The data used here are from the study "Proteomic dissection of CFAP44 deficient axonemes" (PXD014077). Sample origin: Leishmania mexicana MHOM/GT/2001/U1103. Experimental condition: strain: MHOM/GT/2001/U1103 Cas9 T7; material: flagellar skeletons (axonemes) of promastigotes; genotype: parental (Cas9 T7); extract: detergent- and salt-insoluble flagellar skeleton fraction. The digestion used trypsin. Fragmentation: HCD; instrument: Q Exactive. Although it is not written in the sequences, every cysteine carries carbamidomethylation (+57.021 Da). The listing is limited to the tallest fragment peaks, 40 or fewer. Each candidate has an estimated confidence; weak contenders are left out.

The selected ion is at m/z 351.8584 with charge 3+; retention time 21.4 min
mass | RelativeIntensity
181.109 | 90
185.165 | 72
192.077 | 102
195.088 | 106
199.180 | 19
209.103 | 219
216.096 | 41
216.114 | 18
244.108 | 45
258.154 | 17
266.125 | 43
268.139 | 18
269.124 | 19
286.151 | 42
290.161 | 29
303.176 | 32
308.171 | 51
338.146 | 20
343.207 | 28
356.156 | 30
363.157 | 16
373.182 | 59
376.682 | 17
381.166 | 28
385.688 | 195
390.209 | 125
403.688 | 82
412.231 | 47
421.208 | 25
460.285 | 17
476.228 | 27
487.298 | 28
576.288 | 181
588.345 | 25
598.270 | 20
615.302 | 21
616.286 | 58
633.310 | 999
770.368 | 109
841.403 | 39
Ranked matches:
1) IVAHGWSQR [0.99]
Error: +1.7 ppm; Bonds covered: 6 of 8; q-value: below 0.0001; Protein: Uncharacterized protein (LMXM_29_3680, E9B1E2); Residues whose order the peaks leave open: I1-V2, Q8-R9
Ion assignments: {"int(AH-28)": 181.109, "a(2)": 185.165, "int(HG)": 195.088, "int(AH)": 209.103, "int(SQ)": 216.096, "int(GW-28)": 216.114, "int(GW)": 244.108, "int(AHG)": 266.125, "y(2)-17": 286.151, "y(2)": 303.176, "int(VAH)": 308.171, "y(3)-17": 373.182, "y(6)-18^2+": 376.682, "int(HGW)": 381.166, "y(6)^2+": 385.688, "y(3)": 390.209, "y(7)^2+": 421.208, "y(4)": 576.288, "y(5)-18": 615.302, "y(5)-17": 616.286, "y(5)": 633.310, "y(6)": 770.368, "y(7)": 841.403}